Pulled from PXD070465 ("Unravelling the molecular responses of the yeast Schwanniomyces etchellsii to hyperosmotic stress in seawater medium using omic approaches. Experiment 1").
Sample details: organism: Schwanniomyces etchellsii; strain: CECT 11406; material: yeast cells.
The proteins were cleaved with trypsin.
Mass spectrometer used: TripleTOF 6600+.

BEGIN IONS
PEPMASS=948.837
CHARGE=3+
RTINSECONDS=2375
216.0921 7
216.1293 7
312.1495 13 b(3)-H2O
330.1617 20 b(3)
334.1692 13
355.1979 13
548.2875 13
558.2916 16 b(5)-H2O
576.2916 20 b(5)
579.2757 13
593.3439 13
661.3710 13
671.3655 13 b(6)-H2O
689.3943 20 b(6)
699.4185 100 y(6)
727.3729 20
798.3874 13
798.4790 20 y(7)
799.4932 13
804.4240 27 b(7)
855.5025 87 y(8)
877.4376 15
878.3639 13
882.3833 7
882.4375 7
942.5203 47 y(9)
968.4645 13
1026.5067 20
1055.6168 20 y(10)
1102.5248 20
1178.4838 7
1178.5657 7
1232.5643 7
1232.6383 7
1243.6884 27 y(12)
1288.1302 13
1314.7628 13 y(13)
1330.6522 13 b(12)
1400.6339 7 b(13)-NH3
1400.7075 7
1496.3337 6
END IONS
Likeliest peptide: ELSVFIDPSQDVSLATSLSGVPQSVIR - 0.90
Mods: none
Formula: C125H206N32O43
Theoretical neutral mass: 2843.4917 Da
Explained intensity: 62%
Backbone bonds with an ion: 12 of 26
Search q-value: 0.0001